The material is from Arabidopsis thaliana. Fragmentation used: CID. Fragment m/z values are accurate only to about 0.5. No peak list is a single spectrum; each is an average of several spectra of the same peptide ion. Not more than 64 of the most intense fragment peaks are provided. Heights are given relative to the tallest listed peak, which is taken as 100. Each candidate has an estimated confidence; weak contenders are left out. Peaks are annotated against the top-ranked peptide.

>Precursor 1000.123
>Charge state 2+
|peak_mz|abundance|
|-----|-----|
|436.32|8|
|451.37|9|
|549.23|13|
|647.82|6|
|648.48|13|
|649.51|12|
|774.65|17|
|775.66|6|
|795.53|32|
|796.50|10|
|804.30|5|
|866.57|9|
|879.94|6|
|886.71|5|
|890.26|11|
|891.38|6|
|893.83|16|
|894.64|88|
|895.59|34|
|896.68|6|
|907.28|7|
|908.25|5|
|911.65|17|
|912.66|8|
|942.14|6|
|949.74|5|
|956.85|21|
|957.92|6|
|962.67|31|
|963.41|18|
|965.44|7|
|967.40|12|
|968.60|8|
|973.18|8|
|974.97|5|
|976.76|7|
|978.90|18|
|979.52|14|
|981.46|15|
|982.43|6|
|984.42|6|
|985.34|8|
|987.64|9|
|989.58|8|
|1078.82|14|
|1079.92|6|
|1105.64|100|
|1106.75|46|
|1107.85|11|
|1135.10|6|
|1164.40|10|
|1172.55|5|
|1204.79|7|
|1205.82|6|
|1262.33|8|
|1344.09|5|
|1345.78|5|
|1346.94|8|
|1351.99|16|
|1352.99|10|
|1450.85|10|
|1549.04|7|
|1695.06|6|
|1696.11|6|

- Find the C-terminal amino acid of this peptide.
  That is lysine (K).

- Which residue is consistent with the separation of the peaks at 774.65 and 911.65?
  Here the gap is 137.00, a match for histidine (H) with its residue mass of 137.06.

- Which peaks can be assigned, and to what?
  451.37 [y1 +K(+304.21)]; 774.65 [y4 +PLI]; 911.65 [y5 +H]; 1105.64 [y7 +PP]; 1204.79 [y8 +V]; 1351.99 [y9 +F]; 1450.85 [y10 +V]; 436.32 [b1 +(+304.21)-M]; 549.23 [b2 +L]; 648.48 [b3 +V]; 795.53 [b4 +F]; 894.64 [b5 +V]; 1549.04 [b11]; 866.57 [a5]; 775.66 [y4 13C]; 796.50 [b4 13C]; 895.59 [b5 13C]; 912.66 [y5 13C]; 1106.75 [y7 13C]; 1205.82 [y8 13C]; 1352.99 [y9 13C]

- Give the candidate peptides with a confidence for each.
  (+304.21)-MLVFVPPHPLIK(+304.21) (confidence 99%)

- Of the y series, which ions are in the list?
  y1, y4, y5, y7, y8, y9 and y10.

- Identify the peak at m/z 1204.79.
  The ion at m/z 1204.79 is y8, corresponding to the last 8 residues (VPPHPLIK), charge 1+.

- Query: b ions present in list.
  b1, b2, b3, b4, b5 and b11.